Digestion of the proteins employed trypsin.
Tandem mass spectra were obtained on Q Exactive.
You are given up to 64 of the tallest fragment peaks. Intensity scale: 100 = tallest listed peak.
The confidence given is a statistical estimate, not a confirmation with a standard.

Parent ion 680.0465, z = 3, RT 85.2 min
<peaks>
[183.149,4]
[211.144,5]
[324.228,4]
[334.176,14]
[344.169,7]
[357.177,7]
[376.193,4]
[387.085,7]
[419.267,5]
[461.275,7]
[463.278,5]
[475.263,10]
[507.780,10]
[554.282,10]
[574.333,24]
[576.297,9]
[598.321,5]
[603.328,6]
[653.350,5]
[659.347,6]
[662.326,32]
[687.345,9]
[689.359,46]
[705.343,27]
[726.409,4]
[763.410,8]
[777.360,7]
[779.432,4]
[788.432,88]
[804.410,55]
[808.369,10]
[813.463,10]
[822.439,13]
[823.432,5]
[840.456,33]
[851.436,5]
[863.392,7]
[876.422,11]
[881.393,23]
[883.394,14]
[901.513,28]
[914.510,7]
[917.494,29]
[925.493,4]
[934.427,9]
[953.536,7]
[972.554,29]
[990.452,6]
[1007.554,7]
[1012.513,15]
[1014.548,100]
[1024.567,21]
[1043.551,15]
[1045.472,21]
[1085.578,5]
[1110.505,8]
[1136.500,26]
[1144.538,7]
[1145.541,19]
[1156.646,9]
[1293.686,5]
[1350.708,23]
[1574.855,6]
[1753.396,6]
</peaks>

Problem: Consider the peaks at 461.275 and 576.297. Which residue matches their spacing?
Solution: It works out to 115.022, which fits aspartate (D) (residue mass 115.027).

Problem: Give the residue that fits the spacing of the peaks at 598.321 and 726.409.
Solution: The gap amounts to 128.088; the matching residue is lysine (K) at residue mass 128.095.

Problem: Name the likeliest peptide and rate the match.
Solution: IDQLQKNLAPLVEDVQSK
Estimated confidence: 0.99

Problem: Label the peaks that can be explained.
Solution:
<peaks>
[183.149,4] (unassigned)
[211.144,5] (unassigned)
[324.228,4] (unassigned)
[334.176,14] (unassigned)
[344.169,7] (y6-H2O²⁺)
[357.177,7] (b3)
[376.193,4] (unassigned)
[387.085,7] (unassigned)
[419.267,5] (unassigned)
[461.275,7] (y4)
[463.278,5] (unassigned)
[475.263,10] (unassigned)
[507.780,10] (y9²⁺)
[554.282,10] (internal PLVED)
[574.333,24] (unassigned)
[576.297,9] (y5)
[598.321,5] (b5)
[603.328,6] (unassigned)
[653.350,5] (internal PLVEDV)
[659.347,6] (unassigned)
[662.326,32] (unassigned)
[687.345,9] (unassigned)
[689.359,46] (unassigned)
[705.343,27] (y6)
[726.409,4] (b6)
[763.410,8] (unassigned)
[777.360,7] (unassigned)
[779.432,4] (unassigned)
[788.432,88] (unassigned)
[804.410,55] (y7)
[808.369,10] (unassigned)
[813.463,10] (unassigned)
[822.439,13] (b7-H2O)
[823.432,5] (b7-NH3)
[840.456,33] (b7)
[851.436,5] (unassigned)
[863.392,7] (unassigned)
[876.422,11] (unassigned)
[881.393,23] (unassigned)
[883.394,14] (unassigned)
[901.513,28] (unassigned)
[914.510,7] (unassigned)
[917.494,29] (y8)
[925.493,4] (unassigned)
[934.427,9] (unassigned)
[953.536,7] (b8)
[972.554,29] (unassigned)
[990.452,6] (unassigned)
[1007.554,7] (b9-NH3)
[1012.513,15] (unassigned)
[1014.548,100] (y9)
[1024.567,21] (b9)
[1043.551,15] (unassigned)
[1045.472,21] (unassigned)
[1085.578,5] (y10)
[1110.505,8] (unassigned)
[1136.500,26] (unassigned)
[1144.538,7] (unassigned)
[1145.541,19] (unassigned)
[1156.646,9] (unassigned)
[1293.686,5] (unassigned)
[1350.708,23] (unassigned)
[1574.855,6] (unassigned)
[1753.396,6] (unassigned)
</peaks>

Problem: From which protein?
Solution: Apolipoprotein A-IV (Apoa4, P06728), residues 260 to 277.

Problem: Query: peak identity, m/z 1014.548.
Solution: The signal at m/z 1014.548 corresponds to y9, namely the last 9 residues (PLVEDVQSK), charge 1+.

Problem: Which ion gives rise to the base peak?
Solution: At m/z 1014.548 the ion is y9, which denotes the last 9 residues (PLVEDVQSK), charge 1+.